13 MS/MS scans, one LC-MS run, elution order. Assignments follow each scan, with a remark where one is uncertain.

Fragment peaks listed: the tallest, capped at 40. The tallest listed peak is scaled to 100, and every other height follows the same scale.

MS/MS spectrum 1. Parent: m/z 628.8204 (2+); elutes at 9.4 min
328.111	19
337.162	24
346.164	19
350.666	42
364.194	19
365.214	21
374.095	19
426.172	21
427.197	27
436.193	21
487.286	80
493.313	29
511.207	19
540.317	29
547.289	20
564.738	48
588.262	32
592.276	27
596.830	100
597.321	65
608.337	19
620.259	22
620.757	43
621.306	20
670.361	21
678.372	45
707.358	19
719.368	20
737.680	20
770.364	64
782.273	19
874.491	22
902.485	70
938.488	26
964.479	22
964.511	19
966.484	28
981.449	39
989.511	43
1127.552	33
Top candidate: [+42.0106]-M[+15.9949]RPQQAPVSGK
Match confidence: 0.60
Identified fragments: b3-17 426.17, y5 487.29, y6-18 540.32, parent-64^2 596.83, b6 770.36, b8-64 902.49, a8 938.49, b8 966.48, b9-64 989.51

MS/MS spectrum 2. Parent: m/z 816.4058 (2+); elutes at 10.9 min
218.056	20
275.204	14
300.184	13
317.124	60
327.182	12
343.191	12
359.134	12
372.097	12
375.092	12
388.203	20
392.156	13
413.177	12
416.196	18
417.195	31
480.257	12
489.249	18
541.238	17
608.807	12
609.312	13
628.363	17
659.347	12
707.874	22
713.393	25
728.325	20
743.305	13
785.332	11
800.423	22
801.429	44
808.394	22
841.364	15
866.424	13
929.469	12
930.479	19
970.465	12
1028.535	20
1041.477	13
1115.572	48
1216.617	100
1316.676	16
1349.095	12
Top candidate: GC[+57.0215]VVTSVESSHDVKK
Match confidence: 0.99
PTMs: carbamidomethylation on C2; Molecular formula: C67H114N20O25S; Intensity explained: 55%; Backbone bonds with an ion: 9 of 14; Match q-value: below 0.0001; Residues whose order the peaks leave open: G1-C2, S10-V13
Identified fragments: b2 218.06, y2 275.20, b3 317.12, a4 388.20, b4 416.20, int(TSVE) 417.20, int(HDVK) 480.26, y11^2 608.81, y11^2 M+1 609.31, y13^2 707.87, y6 713.39, y7 800.42, y8 929.47, y9 1028.54, y10 1115.57, y11 1216.62

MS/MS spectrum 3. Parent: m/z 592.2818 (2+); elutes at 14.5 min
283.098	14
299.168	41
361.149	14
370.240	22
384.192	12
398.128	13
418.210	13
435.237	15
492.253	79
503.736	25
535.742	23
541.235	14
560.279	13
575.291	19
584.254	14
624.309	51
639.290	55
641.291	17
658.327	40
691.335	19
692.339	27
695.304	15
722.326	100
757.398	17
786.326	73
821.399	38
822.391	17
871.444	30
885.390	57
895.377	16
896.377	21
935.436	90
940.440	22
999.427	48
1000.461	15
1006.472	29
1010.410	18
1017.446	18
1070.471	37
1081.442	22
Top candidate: LANVM[+15.9949]M[+15.9949]GPYR
Match confidence: 0.99
PTMs: oxidation on M5 and oxidation on M6; Molecular formula: C50H82N14O15S2; Intensity explained: 60%; Backbone bonds with an ion: 7 of 9; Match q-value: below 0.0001; Residues whose order the peaks leave open: P8-R10
Identified fragments: b3 299.17, y3-17 418.21, y3 435.24, y4 492.25, y9^2 535.74, parent-64^2 560.28, y5-64 575.29, y5 639.29, y6-64 722.33, y6 786.33, y7-64 821.40, y7 885.39, y8-64 935.44, y8 999.43, y9-64 1006.47, y9 1070.47

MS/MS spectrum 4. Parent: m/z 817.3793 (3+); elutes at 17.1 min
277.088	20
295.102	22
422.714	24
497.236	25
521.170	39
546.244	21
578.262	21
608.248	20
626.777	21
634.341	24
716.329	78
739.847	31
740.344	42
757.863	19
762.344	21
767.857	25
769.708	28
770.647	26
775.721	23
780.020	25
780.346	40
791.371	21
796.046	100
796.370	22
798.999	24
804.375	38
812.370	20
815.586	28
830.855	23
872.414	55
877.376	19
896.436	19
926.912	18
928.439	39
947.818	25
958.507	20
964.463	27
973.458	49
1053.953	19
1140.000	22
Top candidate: IC[+57.0215]ANHYITPM[+15.9949]M[+15.9949]ELKPNAGSDR
Match confidence: 0.60
Identified fragments: y8^2 422.71, int(PM[+15.9949]M[+15.9949]E) 521.17, b5-18 578.26, y7 716.33, parent-64^3 796.05, b7 872.41, b16-18^2 964.46, b8 973.46

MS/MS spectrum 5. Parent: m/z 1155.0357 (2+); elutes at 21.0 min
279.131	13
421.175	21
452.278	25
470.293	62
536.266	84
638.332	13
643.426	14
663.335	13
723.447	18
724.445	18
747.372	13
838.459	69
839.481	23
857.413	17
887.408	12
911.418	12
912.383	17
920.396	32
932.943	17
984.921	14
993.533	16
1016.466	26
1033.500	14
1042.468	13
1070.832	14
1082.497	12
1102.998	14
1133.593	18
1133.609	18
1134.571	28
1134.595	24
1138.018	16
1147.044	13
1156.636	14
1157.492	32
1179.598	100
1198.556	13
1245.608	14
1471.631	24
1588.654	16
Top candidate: VKIEPGVDPDDTYNETPYEK
Match confidence: 0.90
PTMs: none; Molecular formula: C102H153N23O38; Intensity explained: 37%; Backbone bonds with an ion: 5 of 19; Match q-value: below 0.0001; Residues whose order the peaks leave open: V1-I3, P5-V7, P9-T16, P17-K20
Identified fragments: b4-18 452.28, b4 470.29, y4 536.27, b7 723.45, b8 838.46, b16^2 887.41, y16^2 920.40, y17^2 984.92, b10-17 1033.50, y12 1471.63

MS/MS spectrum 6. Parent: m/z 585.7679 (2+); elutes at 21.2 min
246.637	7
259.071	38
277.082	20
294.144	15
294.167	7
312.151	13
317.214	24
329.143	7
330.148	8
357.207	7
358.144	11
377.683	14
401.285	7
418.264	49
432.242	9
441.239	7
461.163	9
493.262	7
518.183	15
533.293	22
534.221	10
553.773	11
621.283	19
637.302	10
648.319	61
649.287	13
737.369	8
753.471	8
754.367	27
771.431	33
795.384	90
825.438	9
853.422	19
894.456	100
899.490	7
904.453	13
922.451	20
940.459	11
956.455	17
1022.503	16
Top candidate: EM[+15.9949]VFDDTGLK
Match confidence: 0.99
PTMs: oxidation on M2; Molecular formula: C50H79N11O19S; Intensity explained: 55%; Backbone bonds with an ion: 6 of 9; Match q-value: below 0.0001; Residues whose order the peaks leave open: E1-M2, G8-K10
Identified fragments: b2-18 259.07, b2 277.08, b3-64 312.15, y3 317.21, b3-18 358.14, y4 418.26, y5 533.29, parent-64^2 553.77, y6 648.32, y7 795.38, y8 894.46

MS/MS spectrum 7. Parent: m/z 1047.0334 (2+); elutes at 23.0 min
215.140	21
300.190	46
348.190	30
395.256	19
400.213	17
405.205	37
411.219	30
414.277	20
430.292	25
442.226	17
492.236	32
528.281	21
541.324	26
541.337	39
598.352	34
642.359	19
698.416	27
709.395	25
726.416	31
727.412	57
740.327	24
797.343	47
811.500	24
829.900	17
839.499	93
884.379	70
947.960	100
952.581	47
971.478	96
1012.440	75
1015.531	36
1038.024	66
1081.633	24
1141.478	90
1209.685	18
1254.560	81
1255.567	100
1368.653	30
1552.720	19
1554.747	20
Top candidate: VVTLQGQIIEQSGTM[+15.9949]SGGGSK
Match confidence: 0.99
PTMs: oxidation on M15; Molecular formula: C86H149N25O33S; Intensity explained: 73%; Backbone bonds with an ion: 14 of 20; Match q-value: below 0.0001; Residues whose order the peaks leave open: L4-Q5, T14-M15, G18-K21
Identified fragments: int(TL) 215.14, b3 300.19, y4 348.19, y5 405.21, y6 492.24, b5 541.34, b6 598.35, a7 698.42, b7-17 709.40, b7 726.42, y8 740.33, y9 797.34, a8 811.50, b8 839.50, y10 884.38, y19^2 947.96, b9 952.58, y11 1012.44, parent-18^2 1038.02, b10 1081.63, y12 1141.48, b11 1209.69, y13 1254.56, y13 M+1 1255.57, y16 1552.72

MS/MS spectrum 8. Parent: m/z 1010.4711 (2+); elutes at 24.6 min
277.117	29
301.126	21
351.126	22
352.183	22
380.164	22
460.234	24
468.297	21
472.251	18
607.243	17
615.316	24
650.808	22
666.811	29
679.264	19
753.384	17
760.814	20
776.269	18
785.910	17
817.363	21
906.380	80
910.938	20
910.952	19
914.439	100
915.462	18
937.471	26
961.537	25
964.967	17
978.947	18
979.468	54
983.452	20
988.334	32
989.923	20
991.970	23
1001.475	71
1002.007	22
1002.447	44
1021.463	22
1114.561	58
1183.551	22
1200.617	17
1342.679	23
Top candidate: AEEGYENLLSPSDM[+15.9949]AHIK
Match confidence: 0.90
PTMs: oxidation on M14; Molecular formula: C86H134N22O32S; Intensity explained: 42%; Backbone bonds with an ion: 6 of 17; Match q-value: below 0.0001; Residues whose order the peaks leave open: A1-E6, N7-L8, P11-D13, A15-K18
Identified fragments: y4 468.30, y5 615.32, b6 679.26, b7-17 776.27, b8 906.38, y8 914.44, y9-64 937.47, y9-18 983.45, y9 1001.48, b9-17 1002.45, y10 1114.56

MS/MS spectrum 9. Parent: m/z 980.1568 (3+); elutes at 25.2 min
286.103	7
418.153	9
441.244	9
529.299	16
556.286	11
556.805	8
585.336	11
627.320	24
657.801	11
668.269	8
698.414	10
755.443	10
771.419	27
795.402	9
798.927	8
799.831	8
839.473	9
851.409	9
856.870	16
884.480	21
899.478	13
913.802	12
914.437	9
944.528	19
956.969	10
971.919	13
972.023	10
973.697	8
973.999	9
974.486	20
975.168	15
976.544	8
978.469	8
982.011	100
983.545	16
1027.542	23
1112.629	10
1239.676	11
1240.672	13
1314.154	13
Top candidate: AEISKLEQQC[+57.0215]QQQQQQVEGLTHSLK
Match confidence: 0.90
PTMs: carbamidomethylation on C10; Molecular formula: C122H204N38O44S; Intensity explained: 37%; Backbone bonds with an ion: 11 of 24; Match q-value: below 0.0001; Residues whose order the peaks leave open: A1-K5, L6-E7, C10-Q14, T21-K25
Identified fragments: b8-18^2 441.24, b5 529.30, y5 585.34, y6 698.41, y7 755.44, b7 771.42, y8 884.48, b8 899.48, b15^2 914.44, parent-17^3 974.49, b16^2 978.47, y9 983.55, b9 1027.54, y11 1239.68, y11 M+1 1240.67

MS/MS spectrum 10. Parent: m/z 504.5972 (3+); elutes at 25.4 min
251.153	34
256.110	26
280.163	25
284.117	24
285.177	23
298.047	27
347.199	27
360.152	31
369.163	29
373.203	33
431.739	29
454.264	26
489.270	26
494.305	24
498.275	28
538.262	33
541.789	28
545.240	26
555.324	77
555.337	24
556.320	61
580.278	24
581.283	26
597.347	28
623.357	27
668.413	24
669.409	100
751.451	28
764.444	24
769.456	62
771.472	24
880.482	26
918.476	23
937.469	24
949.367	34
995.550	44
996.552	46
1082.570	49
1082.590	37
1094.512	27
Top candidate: AGGMLSPETLTGIHK
Match confidence: 0.90
PTMs: none; Molecular formula: C65H110N18O21S; Intensity explained: 32%; Backbone bonds with an ion: 5 of 14; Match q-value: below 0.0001; Residues whose order the peaks leave open: A1-L5, P7-E8, T11-K15
Identified fragments: y9-18^2 489.27, y9^2 498.28, y10^2 541.79, y5 555.32, y6 668.41, y7-18 751.45, y7 769.46, y8-18 880.48, y9 995.55, y9 M+1 996.55, y10 1082.59

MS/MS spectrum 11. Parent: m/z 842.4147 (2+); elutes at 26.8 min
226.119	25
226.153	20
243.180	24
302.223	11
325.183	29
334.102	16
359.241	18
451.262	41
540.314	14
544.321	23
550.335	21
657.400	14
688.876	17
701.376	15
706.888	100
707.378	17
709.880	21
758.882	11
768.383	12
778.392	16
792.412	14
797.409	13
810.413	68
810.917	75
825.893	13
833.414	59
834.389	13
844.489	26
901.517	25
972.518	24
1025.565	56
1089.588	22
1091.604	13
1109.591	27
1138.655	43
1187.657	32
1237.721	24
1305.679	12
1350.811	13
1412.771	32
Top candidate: EGM[+15.9949]LQHWELGQALR
Match confidence: 0.90
PTMs: oxidation on M3; Molecular formula: C73H114N22O22S; Intensity explained: 32%; Backbone bonds with an ion: 6 of 13; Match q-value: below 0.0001; Residues whose order the peaks leave open: E1-M3, L4-Q5, W7-E8, G10-Q11, A12-R14
Identified fragments: b3 334.10, y3 359.24, y5 544.32, y6 657.40, parent-64^2 810.41, parent-64^2 M+1 810.92, parent-18^2 833.41, b7-64 834.39, y8 972.52, y9 1109.59

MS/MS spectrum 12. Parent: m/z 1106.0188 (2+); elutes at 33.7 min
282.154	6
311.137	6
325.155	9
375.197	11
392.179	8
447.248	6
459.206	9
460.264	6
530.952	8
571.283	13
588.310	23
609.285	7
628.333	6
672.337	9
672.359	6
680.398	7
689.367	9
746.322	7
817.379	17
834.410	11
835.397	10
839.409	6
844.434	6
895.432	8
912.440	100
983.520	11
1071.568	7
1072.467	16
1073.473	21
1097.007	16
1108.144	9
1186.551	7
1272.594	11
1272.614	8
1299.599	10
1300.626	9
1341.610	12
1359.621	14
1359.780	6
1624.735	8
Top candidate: QAGAFLTYSSLC[+57.0215]PPDDLAER
Match confidence: 0.90
PTMs: carbamidomethylation on C12; Molecular formula: C96H147N25O33S; Intensity explained: 62%; Backbone bonds with an ion: 7 of 19; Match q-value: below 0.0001; Residues whose order the peaks leave open: Q1-L6, S10-L11, P13-L17, A18-R20
Identified fragments: b4-17 311.14, y3 375.20, b6-17 571.28, b6 588.31, int(PPDDLA) 609.29, b7-17 672.34, b7 689.37, b8-18 834.41, b8-17 835.40, y8 912.44, y9 1072.47, y9 M+1 1073.47, parent-18^2 1097.01, y11 1272.59, b12 1299.60, y12-18 1341.61, y12 1359.62

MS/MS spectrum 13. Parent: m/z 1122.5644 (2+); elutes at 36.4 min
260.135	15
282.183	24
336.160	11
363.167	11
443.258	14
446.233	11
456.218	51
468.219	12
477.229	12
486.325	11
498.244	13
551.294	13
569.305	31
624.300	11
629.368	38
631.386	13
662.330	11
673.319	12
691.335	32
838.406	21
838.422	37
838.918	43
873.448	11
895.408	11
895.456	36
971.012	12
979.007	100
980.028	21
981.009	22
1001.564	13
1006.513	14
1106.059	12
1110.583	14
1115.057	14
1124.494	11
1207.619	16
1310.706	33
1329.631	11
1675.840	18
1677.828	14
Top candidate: TWPALPATLDSAFEDPQTKR
Match confidence: 0.90
PTMs: none; Molecular formula: C101H154N26O32; Intensity explained: 46%; Backbone bonds with an ion: 5 of 19; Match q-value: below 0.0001; Residues whose order the peaks leave open: T1-W2, P3-A4, P6-F13, E14-D15, P16-R20
Identified fragments: a2 260.14, int(PAL) 282.18, b4 456.22, b5-18 551.29, b5 569.31, y5 629.37, y15^2 838.42, y15^2 M+1 838.92, y7 873.45, y18^2 979.01, y15 1675.84

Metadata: Sampled organism(s): Mus musculus. The study asks how macrophage metabolism and proteome are reprogrammed in two mouse models of beta-globin disorders: Berkeley sickle cell mice (Berk-ss) and beta-thalassemia mice (Hbbth3/+). Both are compared with background C57BL6/J mice. Spleen macrophages, liver macrophages and peripheral blood mononuclear cells were profiled by metabolomics and proteomics. Conditions of this sample: material: spleen macrophages; health: beta-thalassemia; genotype: Hbbth3/+ (heterozygous beta1/beta2 globin deletion). Digestion protease: trypsin. Instrument used: timsTOF Pro 2.